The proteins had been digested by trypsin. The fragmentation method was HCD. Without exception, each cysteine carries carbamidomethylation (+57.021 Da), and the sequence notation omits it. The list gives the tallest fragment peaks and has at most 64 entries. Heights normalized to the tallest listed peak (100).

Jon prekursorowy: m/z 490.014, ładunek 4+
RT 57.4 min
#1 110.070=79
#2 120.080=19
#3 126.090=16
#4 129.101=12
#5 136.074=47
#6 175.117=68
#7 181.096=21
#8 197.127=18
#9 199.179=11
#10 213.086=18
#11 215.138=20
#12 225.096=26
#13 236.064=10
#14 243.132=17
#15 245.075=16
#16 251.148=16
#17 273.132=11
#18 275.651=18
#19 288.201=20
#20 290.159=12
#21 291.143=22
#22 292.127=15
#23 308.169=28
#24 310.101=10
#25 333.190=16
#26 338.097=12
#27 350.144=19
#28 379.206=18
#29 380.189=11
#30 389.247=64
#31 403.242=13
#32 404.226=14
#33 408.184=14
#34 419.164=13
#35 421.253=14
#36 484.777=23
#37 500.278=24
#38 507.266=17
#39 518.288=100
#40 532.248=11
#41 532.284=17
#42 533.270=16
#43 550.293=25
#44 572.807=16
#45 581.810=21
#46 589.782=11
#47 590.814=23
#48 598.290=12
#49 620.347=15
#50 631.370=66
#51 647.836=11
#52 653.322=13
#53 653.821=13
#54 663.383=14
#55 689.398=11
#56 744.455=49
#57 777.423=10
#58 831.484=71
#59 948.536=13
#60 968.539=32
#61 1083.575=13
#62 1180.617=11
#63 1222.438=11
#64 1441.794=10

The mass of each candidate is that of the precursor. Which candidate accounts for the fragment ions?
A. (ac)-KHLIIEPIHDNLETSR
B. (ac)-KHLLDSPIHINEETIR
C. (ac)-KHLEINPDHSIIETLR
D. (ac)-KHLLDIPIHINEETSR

Answer: C, (ac)-KHLEINPDHSIIETLR. Count of matched b and y ions: 4 for A, 7 for B, 19 for C and 4 for D.

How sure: 0.90
Assigned peaks:
175.117	y1
288.201	y2
389.247	y3
518.288	y4
631.370	y5
744.455	y6
831.484	y7
968.539	y8
484.777	y8++
1083.575	y9
1180.617	y10
590.814	y10++
647.836	y11++
308.169	b2
421.253	b3
550.293	b4
275.651	b4++
663.383	b5
777.423	b6
500.278	y4-H2O
581.810	y10-H2O++
290.159	b2-H2O
291.143	b2-NH3
403.242	b3-H2O
404.226	b3-NH3
532.284	b4-H2O
533.270	b4-NH3
598.290	b10-H2O++
197.127	internal-TL-H2O
213.086	internal-PD
215.138	internal-TL
225.096	internal-HS
243.132	internal-LE
251.148	internal-HL
350.144	internal-PDH
380.189	internal-HLE
110.070	imm. H